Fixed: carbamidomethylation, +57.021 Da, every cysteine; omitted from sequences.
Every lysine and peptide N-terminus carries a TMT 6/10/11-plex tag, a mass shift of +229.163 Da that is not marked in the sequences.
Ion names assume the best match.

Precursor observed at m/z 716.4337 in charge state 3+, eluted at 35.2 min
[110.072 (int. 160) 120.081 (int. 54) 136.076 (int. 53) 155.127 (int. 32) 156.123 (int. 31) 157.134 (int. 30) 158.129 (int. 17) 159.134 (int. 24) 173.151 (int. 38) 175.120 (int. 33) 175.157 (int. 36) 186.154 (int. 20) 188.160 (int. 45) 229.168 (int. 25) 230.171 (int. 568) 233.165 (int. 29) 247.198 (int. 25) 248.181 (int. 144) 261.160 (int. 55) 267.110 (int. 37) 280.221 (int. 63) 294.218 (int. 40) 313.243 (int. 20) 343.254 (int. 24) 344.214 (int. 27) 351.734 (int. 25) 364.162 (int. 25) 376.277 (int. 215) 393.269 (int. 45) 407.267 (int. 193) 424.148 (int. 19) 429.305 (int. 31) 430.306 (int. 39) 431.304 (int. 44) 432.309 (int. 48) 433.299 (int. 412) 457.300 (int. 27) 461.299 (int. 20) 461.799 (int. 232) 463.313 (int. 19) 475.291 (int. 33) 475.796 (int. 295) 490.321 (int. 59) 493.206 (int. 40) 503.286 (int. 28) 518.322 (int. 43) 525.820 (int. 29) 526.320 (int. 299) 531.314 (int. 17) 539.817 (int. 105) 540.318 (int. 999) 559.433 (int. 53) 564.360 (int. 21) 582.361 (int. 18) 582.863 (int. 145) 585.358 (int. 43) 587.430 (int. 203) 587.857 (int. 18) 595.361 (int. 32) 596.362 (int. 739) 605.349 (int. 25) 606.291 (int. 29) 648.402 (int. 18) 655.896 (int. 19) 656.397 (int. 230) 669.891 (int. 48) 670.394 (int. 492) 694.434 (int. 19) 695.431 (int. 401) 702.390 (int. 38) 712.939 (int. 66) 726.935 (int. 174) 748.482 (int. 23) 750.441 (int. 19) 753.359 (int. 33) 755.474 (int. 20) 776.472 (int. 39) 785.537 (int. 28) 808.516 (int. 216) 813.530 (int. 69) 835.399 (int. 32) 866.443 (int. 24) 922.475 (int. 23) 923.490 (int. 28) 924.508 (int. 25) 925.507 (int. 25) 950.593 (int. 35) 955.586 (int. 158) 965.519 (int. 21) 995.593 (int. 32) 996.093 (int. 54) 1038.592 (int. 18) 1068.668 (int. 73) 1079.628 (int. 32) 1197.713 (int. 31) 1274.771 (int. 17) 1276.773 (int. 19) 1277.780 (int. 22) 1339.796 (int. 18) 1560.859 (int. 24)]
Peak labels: 376.277 [y1], 433.299 [y2], 596.362 [y3], 695.431 [y4], 808.516 [y5], 955.586 [y6], 1068.668 [y7], 1197.713 [y8], 1560.859 [y11], 587.430 [b1], 294.218 [b1^2], 813.530 [b3], 407.267 [b3^2], 950.593 [b4], 475.796 [b4^2], 1079.628 [b5], 540.318 [b5^2], 670.394 [b7^2], 726.935 [b8^2], 776.472 [b9^2], 526.320 [y7-NH3^2], 531.314 [b5-H2O^2], 587.857 [b6-H2O^2], 559.433 [a1], 785.537 [a3], 233.165 [int(LF-CO)], 261.160 [int(LF)], 267.110 [int(EH)], 364.162 [int(PEH)], 493.206 [int(PEHE)], 503.286 [int(ELFL)], 606.291 [int(PEHEL)], 753.359 [int(PEHELF)], 110.072 [imm(H)], 120.081 [imm(F)], 136.076 [imm(Y)], 230.171 [intact tag]
Interpretation: KPEHELFLVYGK
Certainty: firm, 99%
PTMs: only the fixed ones; Chemical formula: C94[13C]12H166N19[15N]3O24; Matched intensity: 71%; Backbone bonds with an ion: 10 of 11; Source protein: Prolow-density lipoprotein receptor-related protein 1 (LRP1, Q07954); Location: 521-532; Taxon: Homo sapiens; Order not fixed by the main ion series: P2-E3

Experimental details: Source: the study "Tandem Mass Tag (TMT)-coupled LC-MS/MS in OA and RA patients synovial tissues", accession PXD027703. Species of origin: Homo sapiens. Experimental condition: run type: fraction series; material: synovial tissue; mixed groups: rheumatoid arthritis pools and osteoarthritis pools; extract: high pH reversed-phase peptide fraction. Protease used: trypsin. The measurements used Q Exactive as the mass spectrometer and HCD for fragmentation.